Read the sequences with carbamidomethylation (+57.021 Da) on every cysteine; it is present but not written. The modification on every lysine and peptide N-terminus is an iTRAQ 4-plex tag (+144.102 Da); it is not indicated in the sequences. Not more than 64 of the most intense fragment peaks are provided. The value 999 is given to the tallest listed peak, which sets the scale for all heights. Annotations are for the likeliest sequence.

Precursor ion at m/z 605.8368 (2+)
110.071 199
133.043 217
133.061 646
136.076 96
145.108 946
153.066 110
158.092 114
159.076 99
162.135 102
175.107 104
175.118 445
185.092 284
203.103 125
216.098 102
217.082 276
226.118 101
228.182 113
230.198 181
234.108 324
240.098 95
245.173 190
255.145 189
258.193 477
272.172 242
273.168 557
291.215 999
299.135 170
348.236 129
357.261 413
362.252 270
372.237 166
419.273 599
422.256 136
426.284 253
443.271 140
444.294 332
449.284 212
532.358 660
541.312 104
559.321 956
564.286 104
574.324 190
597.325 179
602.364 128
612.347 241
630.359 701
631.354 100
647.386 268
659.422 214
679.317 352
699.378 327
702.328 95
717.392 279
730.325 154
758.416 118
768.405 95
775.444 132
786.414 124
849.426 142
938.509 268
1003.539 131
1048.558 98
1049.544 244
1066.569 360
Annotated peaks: 136.076 immonium Y | 145.108 whole tag | 245.173 a(1) | 273.168 b(1) | 291.215 y(1) | 362.252 y(2) | 419.273 y(3) | 532.358 y(4) | 564.286 b(3) | 597.325 p-NH3 2+ | 630.359 y(5)-NH3 | 647.386 y(5) | 679.317 b(4) | 758.416 y(6)-NH3 | 775.444 y(6) | 849.426 b(6) | 938.509 y(7)
Interpretation: QYQDLGAK
Posterior probability: 0.99
Other contenders: none
Mods: only the fixed ones | Molecular formula: C48[13C]6H87N13[15N]2O16 | Monoisotopic mass: 1209.6597 Da | Share of listed intensity explained: 39% | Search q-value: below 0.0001 | Neutral mass: 1209.659 Da | Residues whose order the peaks leave open: none

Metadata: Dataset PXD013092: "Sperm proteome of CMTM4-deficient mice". The material is from Mus musculus. Sample conditions: material: sperm; itraq mix: Cmtm4 knockout and wild type. Peptides were generated by digestion with trypsin. The spectra were recorded on Q Exactive.